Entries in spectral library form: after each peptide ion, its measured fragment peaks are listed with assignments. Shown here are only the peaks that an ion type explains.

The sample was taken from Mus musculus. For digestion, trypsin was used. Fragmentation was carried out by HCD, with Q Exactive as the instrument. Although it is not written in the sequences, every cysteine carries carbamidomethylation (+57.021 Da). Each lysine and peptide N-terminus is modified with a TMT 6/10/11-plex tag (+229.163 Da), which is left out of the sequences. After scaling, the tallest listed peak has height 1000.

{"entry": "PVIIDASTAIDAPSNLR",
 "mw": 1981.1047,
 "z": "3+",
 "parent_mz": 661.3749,
 "data": [[767.485, 1000, "b5"], [539.374, 963, "b3"], [657.366, 898, "y6"], [586.329, 611, "y5"], [772.392, 576, "y7"], [175.119, 488, "y1"], [230.170, 479, "intact tag"], [426.290, 445, "b2"], [229.118, 410, "internal ID"], [652.458, 352, "b4"], [838.521, 290, "b6"], [885.476, 260, "y8"], [907.542, 200, "b7-H2O"], [1008.590, 140, "b8-H2O"], [569.302, 133, "y5-NH3"], [299.134, 110, "internal PSN"], [956.514, 109, "y9"], [925.553, 100, "b7"], [187.071, 98, "internal DA"], [342.201, 97, "internal IID"], [159.076, 83, "internal AS"], [398.296, 83, "a2"], [293.668, 78, "y5 2+"], [640.340, 78, "y6-NH3"], [489.276, 76, "y4"], [300.154, 73, "internal IDA"], [511.380, 70, "a3"], [158.092, 70, "y1-NH3"], [412.218, 68, "internal PSNL"]]}
Probability: 0.99

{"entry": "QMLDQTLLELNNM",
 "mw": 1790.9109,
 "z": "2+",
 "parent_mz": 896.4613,
 "data": [[717.379, 1000, "b4"], [946.484, 793, "b6"], [602.352, 544, "b3"], [845.437, 537, "b5"], [928.474, 528, "b6-H2O"], [489.268, 519, "b2"], [1060.571, 514, "b7 13C"], [230.170, 507, "intact tag"], [358.228, 475, "b1"], [1059.568, 392, "b7"], [243.133, 386, "internal LE"], [215.139, 306, "internal TL"], [229.093, 227, "internal NN"], [264.101, 212, "y2"], [197.128, 206, "internal TL-H2O"], [247.074, 187, "y2-NH3"], [228.134, 184, "internal LN"], [361.117, 181, "y3-NH3"], [1041.558, 142, "b7-H2O"], [225.123, 138, "internal LE-H2O"], [919.492, 124, "a6 13C"], [1172.653, 122, "b8"], [918.488, 118, "a6"], [150.058, 114, "y1"], [199.180, 108, "internal LL-CO"], [244.092, 106, "internal DQ"], [227.175, 104, "internal LL"], [104.053, 101, "M immonium"], [1032.578, 98, "a7 13C"], [102.055, 93, "E immonium"], [330.233, 92, "a1"], [101.071, 89, "Q immonium"], [1031.578, 88, "a7"], [817.441, 78, "a5"], [1301.695, 78, "b9"]]}
Probability: 0.99

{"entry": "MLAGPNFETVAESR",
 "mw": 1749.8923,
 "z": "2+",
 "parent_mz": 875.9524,
 "data": [[230.170, 1000, "intact tag"], [361.210, 417, "b1"], [175.119, 299, "y1"], [262.151, 289, "y2"], [474.294, 267, "b2"], [333.215, 208, "a1"], [545.331, 181, "b3"], [120.081, 137, "F immonium"], [602.352, 100, "b4"], [158.092, 89, "y1-NH3"], [813.450, 77, "b6"], [662.347, 77, "y6"], [1206.573, 68, "y11"], [1277.611, 63, "y12"], [446.299, 58, "a2"], [112.087, 57, "R-NH3 immonium"], [245.124, 55, "y2-NH3"], [1149.555, 40, "y10"], [462.230, 40, "y4"], [1390.693, 39, "y13"]]}
Probability: 0.99